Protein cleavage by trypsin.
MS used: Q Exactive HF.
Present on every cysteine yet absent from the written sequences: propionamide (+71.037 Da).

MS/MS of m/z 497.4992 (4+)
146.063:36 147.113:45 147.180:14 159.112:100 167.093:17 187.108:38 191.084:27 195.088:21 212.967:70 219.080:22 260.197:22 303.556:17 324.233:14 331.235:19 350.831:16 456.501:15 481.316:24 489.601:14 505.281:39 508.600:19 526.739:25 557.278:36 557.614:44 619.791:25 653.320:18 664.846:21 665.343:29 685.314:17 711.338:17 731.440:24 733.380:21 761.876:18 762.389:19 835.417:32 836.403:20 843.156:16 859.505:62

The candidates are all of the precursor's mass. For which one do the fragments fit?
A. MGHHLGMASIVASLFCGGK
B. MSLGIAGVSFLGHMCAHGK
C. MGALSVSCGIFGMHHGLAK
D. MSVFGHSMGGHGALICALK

D
b and y ion matches: 1 for A, 2 for B, 2 for C and 13 for D.

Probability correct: 99%
Marked peaks: 147.11: y1; 191.08: a2; 219.08: b2; 260.20: y2; 331.24: y3; 505.28: y4; 557.28: y16+++; 557.61: y16+++ isotope; 664.85: y13++; 665.34: y13++ isotope; 685.31: b14++; 731.44: y6; 733.38: y14++; 761.88: y15++; 835.42: y16++; 859.51: y8